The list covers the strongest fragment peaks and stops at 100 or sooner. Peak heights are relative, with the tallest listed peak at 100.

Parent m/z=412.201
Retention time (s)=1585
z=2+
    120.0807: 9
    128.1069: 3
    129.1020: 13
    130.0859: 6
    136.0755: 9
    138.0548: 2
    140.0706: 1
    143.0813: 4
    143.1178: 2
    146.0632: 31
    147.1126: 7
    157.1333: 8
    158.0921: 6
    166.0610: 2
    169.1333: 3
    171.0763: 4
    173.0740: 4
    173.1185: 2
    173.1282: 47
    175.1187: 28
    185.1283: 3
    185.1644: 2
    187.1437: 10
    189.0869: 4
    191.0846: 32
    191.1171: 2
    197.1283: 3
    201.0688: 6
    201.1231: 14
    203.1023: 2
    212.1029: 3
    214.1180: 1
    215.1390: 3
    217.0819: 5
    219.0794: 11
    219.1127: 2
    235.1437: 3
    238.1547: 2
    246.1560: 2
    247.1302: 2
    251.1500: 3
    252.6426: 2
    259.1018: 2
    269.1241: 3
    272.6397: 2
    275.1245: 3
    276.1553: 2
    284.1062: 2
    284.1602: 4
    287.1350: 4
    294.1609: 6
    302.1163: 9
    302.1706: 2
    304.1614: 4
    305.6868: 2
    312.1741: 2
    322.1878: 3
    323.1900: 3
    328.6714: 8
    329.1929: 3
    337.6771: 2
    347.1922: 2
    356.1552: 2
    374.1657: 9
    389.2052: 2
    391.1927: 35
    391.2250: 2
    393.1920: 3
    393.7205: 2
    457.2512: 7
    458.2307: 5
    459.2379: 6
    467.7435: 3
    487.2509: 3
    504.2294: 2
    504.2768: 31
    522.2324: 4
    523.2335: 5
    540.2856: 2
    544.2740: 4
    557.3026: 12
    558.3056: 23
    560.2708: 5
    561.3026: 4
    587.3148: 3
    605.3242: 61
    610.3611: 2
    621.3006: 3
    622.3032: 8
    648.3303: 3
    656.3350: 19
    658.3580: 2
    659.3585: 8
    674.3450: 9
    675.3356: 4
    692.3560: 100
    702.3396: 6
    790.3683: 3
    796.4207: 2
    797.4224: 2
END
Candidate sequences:
- MSTLSER [secure]
PTMs: none; Chemical formula: C32H58N10O13S; Theoretical neutral mass: 822.3906 Da; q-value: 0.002; Stretches of unproven order: none
Peak labels:
158.0921: y1-NH3+
171.0763: int. ST-H2O
173.1282: int. LS-CO
175.1187: y1+
187.1437: int. TL-CO
189.0869: int. ST
191.0846: a2+
197.1283: int. TL-H2O
201.0688: b2-H2O+
201.1231: int. LS
215.1390: int. TL
217.0819: int. SE
219.0794: b2+
252.6426: y4++
284.1602: int. STL-H2O
287.1350: y2-NH3+
294.1609: y5-H2O++
302.1163: b3-H2O+
302.1706: int. STL
304.1614: y2+
337.6771: y6-H2O++
374.1657: y3-NH3+
389.2052: int. STLS
391.1927: y3+
487.2509: y4-NH3+
504.2768: y4+
587.3148: y5-H2O+
605.3242: y5+
674.3450: y6-H2O+
675.3356: y6-NH3+
692.3560: y6+

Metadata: This sample is of Marchantia polymorpha origin. Cleavage enzyme: trypsin. Fragmentation was carried out by HCD, with Orbitrap Exploris 480 as the instrument.